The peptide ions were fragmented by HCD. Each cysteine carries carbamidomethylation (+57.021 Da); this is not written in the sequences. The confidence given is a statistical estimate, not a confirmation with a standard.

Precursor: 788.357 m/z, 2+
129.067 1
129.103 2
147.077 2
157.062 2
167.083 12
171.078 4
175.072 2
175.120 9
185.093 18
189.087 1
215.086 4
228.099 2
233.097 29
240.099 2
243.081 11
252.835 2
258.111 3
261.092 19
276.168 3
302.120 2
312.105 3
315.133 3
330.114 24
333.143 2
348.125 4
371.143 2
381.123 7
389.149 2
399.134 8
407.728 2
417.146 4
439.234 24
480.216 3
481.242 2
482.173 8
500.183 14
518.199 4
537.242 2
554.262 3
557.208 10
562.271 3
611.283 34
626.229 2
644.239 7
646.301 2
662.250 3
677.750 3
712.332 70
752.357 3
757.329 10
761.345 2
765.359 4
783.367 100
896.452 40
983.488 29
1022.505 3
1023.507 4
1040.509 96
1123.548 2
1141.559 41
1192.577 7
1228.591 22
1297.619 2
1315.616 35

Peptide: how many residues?
15 amino acid residues.

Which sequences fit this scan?
EMSSTGSLATGDYTR
Estimated confidence: near certain

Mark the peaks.
147.08 (SS-CO internal); 157.06 (SS-H2O internal); 171.08 (ST-H2O internal); 175.07 (SS internal); 175.12 (y1); 189.09 (ST internal); 233.10 (a2); 243.08 (b2-H2O); 261.09 (b2); 276.17 (y2); 330.11 (b3-H2O); 333.14 (SSTG internal); 348.13 (b3); 417.15 (b4-H2O); 439.23 (y3); 518.20 (b5-H2O); 554.26 (y4); 562.27 (y11-H2O++); 611.28 (y5); 662.25 (b7-H2O); 712.33 (y6); 765.36 (y7-H2O); 783.37 (y7); 896.45 (y8); 983.49 (y9); 1022.51 (y10-H2O); 1023.51 (y10-H2O 13C); 1040.51 (y10); 1123.55 (y11-H2O); 1141.56 (y11); 1228.59 (y12); 1297.62 (y13-H2O); 1315.62 (y13)

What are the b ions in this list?
b2 and b3.